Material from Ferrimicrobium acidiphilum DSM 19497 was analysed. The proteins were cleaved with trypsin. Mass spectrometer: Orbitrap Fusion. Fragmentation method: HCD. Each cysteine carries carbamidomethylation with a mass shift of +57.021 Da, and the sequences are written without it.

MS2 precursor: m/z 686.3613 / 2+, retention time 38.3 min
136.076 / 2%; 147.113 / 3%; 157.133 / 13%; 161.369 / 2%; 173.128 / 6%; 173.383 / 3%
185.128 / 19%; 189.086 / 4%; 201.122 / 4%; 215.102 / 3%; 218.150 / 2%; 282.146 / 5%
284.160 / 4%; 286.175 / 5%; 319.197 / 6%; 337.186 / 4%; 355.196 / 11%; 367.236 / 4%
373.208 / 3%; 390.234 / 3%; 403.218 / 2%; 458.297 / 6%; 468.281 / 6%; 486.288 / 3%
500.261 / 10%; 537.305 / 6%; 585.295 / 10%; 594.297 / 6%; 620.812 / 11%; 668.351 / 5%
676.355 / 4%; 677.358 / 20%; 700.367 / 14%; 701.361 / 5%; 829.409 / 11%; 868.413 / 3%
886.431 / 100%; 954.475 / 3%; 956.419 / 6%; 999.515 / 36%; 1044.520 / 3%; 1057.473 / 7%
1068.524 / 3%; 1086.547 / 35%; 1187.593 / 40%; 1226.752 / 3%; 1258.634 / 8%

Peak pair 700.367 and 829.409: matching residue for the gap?
The residue mass of glutamate (E) is 129.043, which matches the gap of 129.042.

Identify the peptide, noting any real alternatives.
LATSLGEYFATAK
Confidence: 99%

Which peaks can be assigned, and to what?
imm Y 136.076, y1 147.113, a2 157.133, b2 185.128, internal TS 189.086, y2-NH3 201.122, y2 218.150, b3 286.175, y3 319.197, b4-H2O 355.196, b4 373.208, y4 390.234, a5 458.297, b5-H2O 468.281, b5 486.288, y9^2 500.261, y5 537.305, y11-H2O^2 585.295, y11^2 594.297, y12-H2O^2 620.812, parent-H2O^2 677.358, y6 700.367, y7 829.409, y8-H2O 868.413, y8 886.431, y9 999.515, y10 1086.547, y11 1187.593, y12 1258.634

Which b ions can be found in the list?
b2, b3, b4 and b5.